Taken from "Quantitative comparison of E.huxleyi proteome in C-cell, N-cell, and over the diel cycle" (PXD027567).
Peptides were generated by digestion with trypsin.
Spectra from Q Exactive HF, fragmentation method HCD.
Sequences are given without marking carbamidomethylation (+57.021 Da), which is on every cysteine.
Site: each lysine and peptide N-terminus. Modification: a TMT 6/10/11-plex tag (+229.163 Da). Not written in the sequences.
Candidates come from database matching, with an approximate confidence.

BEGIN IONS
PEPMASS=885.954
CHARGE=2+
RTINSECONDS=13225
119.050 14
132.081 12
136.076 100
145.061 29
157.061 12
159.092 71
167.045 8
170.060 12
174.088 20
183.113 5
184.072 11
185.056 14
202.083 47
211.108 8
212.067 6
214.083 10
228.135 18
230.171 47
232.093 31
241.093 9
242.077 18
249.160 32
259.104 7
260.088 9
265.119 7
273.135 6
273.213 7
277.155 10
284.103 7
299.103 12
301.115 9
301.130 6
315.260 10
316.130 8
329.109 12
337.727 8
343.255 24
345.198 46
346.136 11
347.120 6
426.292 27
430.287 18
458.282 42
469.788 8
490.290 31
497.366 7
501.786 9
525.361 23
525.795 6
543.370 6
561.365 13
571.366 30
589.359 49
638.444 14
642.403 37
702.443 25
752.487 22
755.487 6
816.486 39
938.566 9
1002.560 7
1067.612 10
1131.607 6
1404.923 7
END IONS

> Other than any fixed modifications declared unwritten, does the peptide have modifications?
Yes. Mods: oxidation on M2.

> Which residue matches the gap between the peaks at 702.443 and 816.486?
Between the peaks lies a gap of 114.043, matching asparagine (N), for which the residue mass is 114.043.

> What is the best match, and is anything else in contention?
LM(ox)VINWEYLNSGS
ID confidence: very strong, 99%

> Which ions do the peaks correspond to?
343.255,b1
490.290,b2
589.359,b3
702.443,b4
816.486,b5
1002.560,b6
1131.607,b7
145.061,y2-H2O
232.093,y3-H2O
346.136,y4-H2O
347.120,y4-NH3
426.292,b2-CH4SO
525.361,b3-CH4SO
638.444,b4-CH4SO
752.487,b5-CH4SO
938.566,b6-CH4SO
1067.612,b7-CH4SO
315.260,a1
561.365,a3
241.093,int. NSG-H2O
259.104,int. NSG
136.076,immonium Y
159.092,immonium W
230.171,tag ion

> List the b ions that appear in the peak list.
b1, b2, b3, b4, b5, b6 and b7.

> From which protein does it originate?
Uncharacterized protein (EMIHUDRAFT_95543, R1CJA6), residues 149 to 161.

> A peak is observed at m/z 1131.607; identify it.
That peak, m/z 1131.607, is b7: the first 7 residues (LMVINWE), charge 1+.

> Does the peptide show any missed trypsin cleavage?
Missed cleavages: none.